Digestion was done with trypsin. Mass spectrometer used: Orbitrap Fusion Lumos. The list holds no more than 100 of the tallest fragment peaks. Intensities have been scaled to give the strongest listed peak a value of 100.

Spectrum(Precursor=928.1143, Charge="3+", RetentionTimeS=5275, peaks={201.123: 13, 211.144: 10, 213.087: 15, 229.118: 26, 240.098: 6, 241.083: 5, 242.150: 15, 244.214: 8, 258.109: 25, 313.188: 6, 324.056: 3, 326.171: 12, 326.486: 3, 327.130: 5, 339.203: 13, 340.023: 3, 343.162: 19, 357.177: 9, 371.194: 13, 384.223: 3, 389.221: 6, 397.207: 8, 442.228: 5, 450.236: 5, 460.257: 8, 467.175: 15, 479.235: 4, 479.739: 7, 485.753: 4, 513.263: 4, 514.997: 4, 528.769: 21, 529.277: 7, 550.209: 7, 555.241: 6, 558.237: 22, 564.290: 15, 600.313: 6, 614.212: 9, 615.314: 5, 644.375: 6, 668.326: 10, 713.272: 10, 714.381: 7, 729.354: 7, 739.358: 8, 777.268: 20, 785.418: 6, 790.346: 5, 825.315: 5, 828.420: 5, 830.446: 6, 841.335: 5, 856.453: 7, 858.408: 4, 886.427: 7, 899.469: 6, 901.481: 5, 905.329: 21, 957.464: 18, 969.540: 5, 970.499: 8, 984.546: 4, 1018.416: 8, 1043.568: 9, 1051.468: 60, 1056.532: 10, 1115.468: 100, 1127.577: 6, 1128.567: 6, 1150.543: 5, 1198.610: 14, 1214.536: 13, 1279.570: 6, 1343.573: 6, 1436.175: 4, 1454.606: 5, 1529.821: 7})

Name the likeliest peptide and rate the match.
VENPDIAFAVAALQEVPIQYM(ox)C(cam)C(cam)K
Match probability: 0.99
Not ruled out: none close

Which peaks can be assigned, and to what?
a(2) (201.123); int(PI) (211.144); int(PD) (213.087); b(2) (229.118); int(QE-18) (240.098); int(LQ) (242.150); int(QE) (258.109); int(ALQ) (313.188); int(PDI) (326.171); int(NPD) (327.130); int(PIQ) (339.203); b(3) (343.162); int(QEV) (357.177); int(LQE) (371.194); int(AALQ) (384.223); int(AFAV) (389.221); int(PDIA) (397.207); int(ALQE) (442.228); y(3) (467.175); y(4)-64 (550.209); b(5) (555.241); y(8)^2 (558.237); y(4) (614.212); int(PDIAFA) (615.314); b(6) (668.326); y(5)-64 (713.272); b(7) (739.358); y(5) (777.268); y(6)-64 (841.335); b(8) (886.427); y(6) (905.329); b(9) (957.464); y(7) (1018.416); y(8)-64 (1051.468); b(10) (1056.532); y(8) (1115.468); b(11) (1127.577); y(9)-64 (1150.543); b(12) (1198.610); y(9) (1214.536); y(10) (1343.573); y(11)-17 (1454.606)